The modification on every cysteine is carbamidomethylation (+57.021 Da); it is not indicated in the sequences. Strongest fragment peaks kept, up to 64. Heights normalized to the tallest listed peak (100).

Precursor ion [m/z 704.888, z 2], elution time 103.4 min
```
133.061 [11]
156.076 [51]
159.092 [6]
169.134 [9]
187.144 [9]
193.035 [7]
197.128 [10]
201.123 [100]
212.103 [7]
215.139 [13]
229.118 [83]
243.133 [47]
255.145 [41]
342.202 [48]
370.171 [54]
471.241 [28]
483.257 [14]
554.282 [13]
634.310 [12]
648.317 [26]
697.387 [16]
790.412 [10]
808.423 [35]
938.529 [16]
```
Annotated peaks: y1 +H = 156.08; y2 +V = 255.15; y3 +D = 370.17; y4 +I = 483.26; y6 +TL = 697.39; y8 +LQ = 938.53; b2 +DL = 229.12; b3 +L = 342.20; b4 +E = 471.24; y7-NH3 = 808.42; a2 = 201.12; int. TL-CO = 187.14; int. TL-H2O = 197.13; int. TL = 215.14; int. LE = 243.13
Proposed peptide: DLLELQTLIDVH
ID confidence: high
Competing matches: none close
Modifications: none; Chemical formula: C63H105N15O21; Calculated mass: 1407.7609 Da; Share of listed intensity explained: 85%; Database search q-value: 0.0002; From protein: Troponin T, slow skeletal muscle (Tnnt1, O88346); Residues: 74-85; Precursor neutral mass: 1407.761 Da; Specificity: one end was not made by the enzyme; Order not fixed by the main ion series: D1-L2, L5-Q6, T7-L8

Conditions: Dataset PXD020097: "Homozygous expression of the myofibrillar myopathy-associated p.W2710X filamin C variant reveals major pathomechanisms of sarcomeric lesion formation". The biological source of the sample is Mus musculus. Sample conditions: material: soleus muscle fiber sarcoplasm, laser-microdissected; extract: tryptic digest. The enzyme used for digestion was trypsin. Instrument for these spectra: Q Exactive.